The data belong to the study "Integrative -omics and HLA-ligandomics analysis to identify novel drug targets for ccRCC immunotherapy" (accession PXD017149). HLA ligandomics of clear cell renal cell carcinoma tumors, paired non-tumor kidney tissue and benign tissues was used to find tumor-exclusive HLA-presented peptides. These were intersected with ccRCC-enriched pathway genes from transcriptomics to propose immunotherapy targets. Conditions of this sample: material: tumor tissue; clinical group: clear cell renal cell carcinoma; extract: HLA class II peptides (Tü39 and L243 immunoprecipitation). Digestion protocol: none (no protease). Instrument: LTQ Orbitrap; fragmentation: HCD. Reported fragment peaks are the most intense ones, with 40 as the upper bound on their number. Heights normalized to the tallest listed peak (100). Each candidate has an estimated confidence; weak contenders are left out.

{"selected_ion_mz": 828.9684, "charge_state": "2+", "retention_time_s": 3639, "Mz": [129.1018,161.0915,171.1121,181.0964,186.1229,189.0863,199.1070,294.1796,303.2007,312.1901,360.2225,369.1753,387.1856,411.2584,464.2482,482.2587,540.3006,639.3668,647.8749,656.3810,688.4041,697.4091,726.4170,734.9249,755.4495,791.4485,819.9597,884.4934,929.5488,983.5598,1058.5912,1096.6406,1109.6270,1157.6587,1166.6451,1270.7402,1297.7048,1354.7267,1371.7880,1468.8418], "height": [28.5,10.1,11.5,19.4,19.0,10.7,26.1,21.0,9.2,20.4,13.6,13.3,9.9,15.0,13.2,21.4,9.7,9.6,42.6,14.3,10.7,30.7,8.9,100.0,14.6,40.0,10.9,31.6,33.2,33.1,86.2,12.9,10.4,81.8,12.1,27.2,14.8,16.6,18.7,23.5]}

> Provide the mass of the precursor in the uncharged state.
Taking the proton mass 1.00728 off the m/z and then multiplying by 2 gives 1655.922 Da.

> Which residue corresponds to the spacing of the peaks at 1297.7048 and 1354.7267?
The difference is 57.0219, which corresponds to glycine (G), residue mass 57.0215.

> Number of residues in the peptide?
It has 16 residues.

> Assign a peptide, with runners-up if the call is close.
STPTLVEVSRNLGKVG
Chance of being right: 99%

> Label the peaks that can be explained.
161.0915: a2, 171.1121: internal LG, 181.0964: internal TP-H2O, 186.1229: internal GK, 189.0863: b2, 199.1070: internal TP, 294.1796: internal PTL-H2O, 303.2007: y3, 312.1901: internal PTL, 360.2225: y4, 369.1753: b4-H2O, 387.1856: b4, 411.2584: internal PTLV, 482.2587: b5-H2O, 540.3006: internal PTLVE, 639.3668: internal PTLVEV, 726.4170: y7-NH3, 734.9249: y14²⁺, 791.4485: b15²⁺, 819.9597: prec-H2O²⁺, 929.5488: y9, 1058.5912: y10, 1157.6587: y11, 1270.7402: y12, 1297.7048: b12, 1354.7267: b13, 1371.7880: y13, 1468.8418: y14

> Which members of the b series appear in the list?
b2, b4, b12, b13 and b15.

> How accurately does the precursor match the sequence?
Computed m/z 828.9676, giving +1.0 ppm error.

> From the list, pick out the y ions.
y3, y4, y9, y10, y11, y12, y13 and y14.

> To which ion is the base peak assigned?
At m/z 734.9249 the ion is y14²⁺, which denotes the last 14 residues (PTLVEVSRNLGKVG), charge 2+.